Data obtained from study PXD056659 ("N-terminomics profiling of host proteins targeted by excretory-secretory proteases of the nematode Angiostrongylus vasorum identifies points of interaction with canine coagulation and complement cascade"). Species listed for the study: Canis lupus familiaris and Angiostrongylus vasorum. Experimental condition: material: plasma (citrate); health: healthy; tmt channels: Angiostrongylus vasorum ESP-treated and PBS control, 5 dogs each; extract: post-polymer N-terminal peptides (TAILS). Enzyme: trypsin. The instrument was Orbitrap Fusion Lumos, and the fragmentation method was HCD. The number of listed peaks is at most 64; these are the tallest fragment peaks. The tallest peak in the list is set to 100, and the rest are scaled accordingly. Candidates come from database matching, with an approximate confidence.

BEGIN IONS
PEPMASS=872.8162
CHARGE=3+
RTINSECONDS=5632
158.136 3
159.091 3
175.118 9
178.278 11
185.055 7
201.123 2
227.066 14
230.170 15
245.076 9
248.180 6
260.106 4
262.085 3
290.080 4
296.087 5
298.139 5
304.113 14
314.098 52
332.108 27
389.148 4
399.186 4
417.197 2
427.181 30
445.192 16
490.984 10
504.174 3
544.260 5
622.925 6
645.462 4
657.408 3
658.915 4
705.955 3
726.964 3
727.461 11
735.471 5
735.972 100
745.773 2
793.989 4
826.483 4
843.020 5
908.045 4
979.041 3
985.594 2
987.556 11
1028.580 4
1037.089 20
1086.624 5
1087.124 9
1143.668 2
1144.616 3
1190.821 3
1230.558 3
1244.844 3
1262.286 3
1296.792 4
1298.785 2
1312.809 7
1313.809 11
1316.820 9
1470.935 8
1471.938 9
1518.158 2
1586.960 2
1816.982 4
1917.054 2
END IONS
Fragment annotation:
y1 175.118
y3 645.462
y6 1244.844
y6++ 622.925
y8 1470.935
y8++ 735.972
y10++ 843.020
y12++ 987.556
y13++ 1037.089
y14++ 1086.624
b2 245.076
b3 332.108
b4 445.192
b5 544.260
y8-H2O++ 726.964
y8-NH3++ 727.461
y12-NH3++ 979.041
y13-NH3++ 1028.580
b2-H2O 227.066
b3-H2O 314.098
b4-H2O 427.181
a3 304.113
a4 417.197
int(SL) 201.123
int(VC(+57.02)) 260.106
int(C(+57.02)E-CO) 262.085
int(C(+57.02)E) 290.080
int(VC(+57.02)E) 389.148
int(C(+57.02)EVD) 504.174
int(PELK(+229.16)E) 826.483
intact tag 230.170
y14++ M+1 1087.124
y8 M+1 1471.938
Rank 1: (+42.01)-SDSLVVC(+57.02)EVDPELK(+229.16)EK(+229.16)LR
P(correct): 0.99
Modified residues: acetylation on the N-terminus, carbamidomethylation on C7, a TMT 6/10/11-plex tag on K14 and a TMT 6/10/11-plex tag on K16
Elemental formula: C108[13C]8H196N26[15N]2O37S
Calculated mass: 2615.4246 Da
Mass error: +0.8 ppm
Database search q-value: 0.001
Residues whose order the peaks leave open: S1-D2, C7-E8, V9-D10, P11-E12, L13-E15, K16-L17